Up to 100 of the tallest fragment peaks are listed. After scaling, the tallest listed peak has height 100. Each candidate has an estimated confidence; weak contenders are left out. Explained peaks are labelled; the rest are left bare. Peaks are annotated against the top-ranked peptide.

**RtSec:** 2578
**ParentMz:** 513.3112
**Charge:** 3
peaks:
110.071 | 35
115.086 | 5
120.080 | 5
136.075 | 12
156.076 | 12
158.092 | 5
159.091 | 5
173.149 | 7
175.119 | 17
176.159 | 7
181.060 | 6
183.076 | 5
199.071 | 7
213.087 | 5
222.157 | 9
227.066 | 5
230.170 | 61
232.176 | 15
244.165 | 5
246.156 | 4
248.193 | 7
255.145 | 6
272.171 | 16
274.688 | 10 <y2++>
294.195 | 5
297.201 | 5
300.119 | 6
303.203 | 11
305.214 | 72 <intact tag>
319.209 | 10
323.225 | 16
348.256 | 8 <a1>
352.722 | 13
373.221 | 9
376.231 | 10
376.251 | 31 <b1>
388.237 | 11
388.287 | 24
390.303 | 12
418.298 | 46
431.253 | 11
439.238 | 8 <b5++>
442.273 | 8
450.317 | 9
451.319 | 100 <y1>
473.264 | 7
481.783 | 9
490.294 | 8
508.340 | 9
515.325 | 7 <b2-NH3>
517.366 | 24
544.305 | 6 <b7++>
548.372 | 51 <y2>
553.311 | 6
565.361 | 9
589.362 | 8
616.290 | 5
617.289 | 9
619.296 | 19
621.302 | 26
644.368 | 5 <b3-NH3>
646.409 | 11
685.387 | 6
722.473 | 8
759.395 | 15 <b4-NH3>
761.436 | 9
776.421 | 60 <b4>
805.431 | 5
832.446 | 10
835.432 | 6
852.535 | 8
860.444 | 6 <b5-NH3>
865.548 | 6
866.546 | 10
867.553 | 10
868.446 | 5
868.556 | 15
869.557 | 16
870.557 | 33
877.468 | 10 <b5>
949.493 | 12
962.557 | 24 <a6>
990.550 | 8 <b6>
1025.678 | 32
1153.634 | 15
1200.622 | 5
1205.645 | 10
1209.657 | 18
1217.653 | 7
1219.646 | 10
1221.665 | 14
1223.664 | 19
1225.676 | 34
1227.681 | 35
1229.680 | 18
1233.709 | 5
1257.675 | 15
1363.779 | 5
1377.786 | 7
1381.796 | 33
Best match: (+304.21)-AREDTLPK(+304.21)
Probability correct: 0.95
Not ruled out: none
Formula: C55[13C]14H118N14[15N]4O20
Precursor error: -0.2 ppm
Explained intensity: 29%
Bonds covered: 5 of 7
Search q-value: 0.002
Protein match: Nuclear receptor corepressor 2 (Ncor2, Q9WU42)
Taxon: Mus musculus
Stretches of unproven order: R2-D4

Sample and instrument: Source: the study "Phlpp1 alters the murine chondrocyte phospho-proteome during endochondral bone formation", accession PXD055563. Sample origin: Mus musculus. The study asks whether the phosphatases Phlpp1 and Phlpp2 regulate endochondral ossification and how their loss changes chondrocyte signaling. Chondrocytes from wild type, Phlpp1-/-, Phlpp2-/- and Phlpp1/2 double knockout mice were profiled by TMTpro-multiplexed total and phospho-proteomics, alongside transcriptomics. Recorded for this sample: material: chondrocytes; extract: total protein (unenriched); fraction: 01. For digestion, trypsin was used. Spectra from Orbitrap Fusion Lumos.